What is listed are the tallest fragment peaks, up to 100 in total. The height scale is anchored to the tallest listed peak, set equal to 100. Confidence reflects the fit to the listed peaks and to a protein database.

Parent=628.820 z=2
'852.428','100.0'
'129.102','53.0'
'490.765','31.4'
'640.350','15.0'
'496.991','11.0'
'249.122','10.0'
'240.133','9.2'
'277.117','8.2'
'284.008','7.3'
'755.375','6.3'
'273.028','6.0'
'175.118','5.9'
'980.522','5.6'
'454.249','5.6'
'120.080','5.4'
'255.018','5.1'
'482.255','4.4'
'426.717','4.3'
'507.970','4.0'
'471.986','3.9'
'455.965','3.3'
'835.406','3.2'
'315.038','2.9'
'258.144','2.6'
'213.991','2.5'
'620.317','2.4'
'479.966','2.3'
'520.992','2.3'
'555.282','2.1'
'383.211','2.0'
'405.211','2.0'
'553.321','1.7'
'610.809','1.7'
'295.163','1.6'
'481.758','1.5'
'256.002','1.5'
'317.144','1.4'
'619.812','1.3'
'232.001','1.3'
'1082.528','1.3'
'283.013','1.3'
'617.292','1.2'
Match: FEKPDSVAAHR (prob. 99%)
PTMs: none
Molecular formula: C55H85N17O17
Calculated mass: 1255.6309 Da
Explained intensity: 67%
Cleavages seen: 9 of 10
Observed mass: 1255.625 Da
Stretches of unproven order: A9-H10
Fragment matches:
  120.080 immonium F
  175.118 y1
  240.133 EK-H2O internal
  249.122 a2
  258.144 EK internal
  277.117 b2
  383.211 y3
  405.211 b3
  426.717 y8++
  454.249 y4
  481.758 y9-H2O++
  482.255 y9-NH3++
  490.765 y9++
  553.321 y5
  555.282 y10++
  617.292 b5
  619.812 precursor-H2O++
  640.350 y6
  755.375 y7
  835.406 y8-NH3
  852.428 y8
  980.522 y9
  1082.528 b10

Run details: The biological material was derived from Homo sapiens. The proteins had been digested by trypsin. Fragmentation was done with HCD.